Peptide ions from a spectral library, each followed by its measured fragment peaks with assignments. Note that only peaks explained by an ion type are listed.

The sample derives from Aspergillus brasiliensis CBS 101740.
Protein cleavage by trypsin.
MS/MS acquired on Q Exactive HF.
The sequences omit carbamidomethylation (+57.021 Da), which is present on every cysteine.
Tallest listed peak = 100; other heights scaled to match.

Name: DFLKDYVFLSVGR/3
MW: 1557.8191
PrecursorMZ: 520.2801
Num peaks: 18
120.081 99 immonium F
136.075 12 immonium Y
175.118 13 y1
215.114 9 y2-NH3
232.140 14 y2
235.107 19 a2
244.128 7 b4-NH3++
263.103 12 b2
279.098 11 int DY
331.209 11 y3
407.195 7 int KDY
418.239 100 y4
506.258 14 int KDYV
531.326 53 y5
619.312 8 b5
678.389 42 y6
782.369 16 b6
881.439 12 b7
How sure: secure